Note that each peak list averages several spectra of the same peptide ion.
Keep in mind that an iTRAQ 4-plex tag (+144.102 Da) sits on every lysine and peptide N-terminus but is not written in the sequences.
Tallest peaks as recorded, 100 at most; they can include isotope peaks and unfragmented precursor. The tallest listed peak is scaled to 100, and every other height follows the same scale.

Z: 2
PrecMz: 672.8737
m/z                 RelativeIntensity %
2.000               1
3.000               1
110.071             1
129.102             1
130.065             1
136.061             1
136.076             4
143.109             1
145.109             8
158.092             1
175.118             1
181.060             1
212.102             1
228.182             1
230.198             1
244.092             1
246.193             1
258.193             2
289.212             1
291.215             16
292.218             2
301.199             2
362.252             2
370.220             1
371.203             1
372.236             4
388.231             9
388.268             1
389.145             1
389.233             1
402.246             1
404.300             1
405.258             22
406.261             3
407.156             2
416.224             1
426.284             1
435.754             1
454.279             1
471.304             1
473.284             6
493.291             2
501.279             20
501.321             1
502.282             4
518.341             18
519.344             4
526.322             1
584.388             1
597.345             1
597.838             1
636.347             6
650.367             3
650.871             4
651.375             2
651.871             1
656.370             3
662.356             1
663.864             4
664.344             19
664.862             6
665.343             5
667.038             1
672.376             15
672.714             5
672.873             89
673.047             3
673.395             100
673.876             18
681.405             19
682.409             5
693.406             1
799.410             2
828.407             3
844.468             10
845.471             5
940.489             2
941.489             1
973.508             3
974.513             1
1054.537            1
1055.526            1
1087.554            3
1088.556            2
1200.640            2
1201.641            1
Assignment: LNEYYINK
P(correct): 99%
Modifications: only the fixed ones; Calculated monoisotopic mass: 1343.7329 Da; Intensity explained: 60%; Protein match: Putative histone-lysine N-methyltransferase 1 (SET1, C6KTD2); Residues: 2031-2038; Taxon: Plasmodium falciparum; Order taken from the database: none
Assignments: {"136.076": "imm(Y)", "145.109": "whole tag", "230.198": "a1", "244.092": "NE internal", "258.193": "b1", "291.215": "y1", "292.218": "y1 iso1", "372.236": "b2", "388.231": "y2-NH3", "389.145": "NEY-H2O internal", "389.233": "y2-NH3 iso1", "405.258": "y2", "406.261": "y2 iso1", "407.156": "NEY internal", "473.284": "a3", "501.279": "b3", "502.282": "b3 iso1", "518.341": "y3", "519.344": "y3 iso1", "636.347": "a4", "663.864": "precursor-H2O++", "664.344": "b4", "665.343": "b4 iso1", "672.873": "precursor++", "681.405": "y4", "682.409": "y4 iso1", "844.468": "y5", "845.471": "y5 iso1", "940.489": "b6", "941.489": "b6 iso1", "973.508": "y6", "974.513": "y6 iso1", "1054.537": "b7", "1055.526": "b7 iso1", "1087.554": "y7", "1088.556": "y7 iso1"}

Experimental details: The material is from Plasmodium falciparum. Ions fragmented via HCD.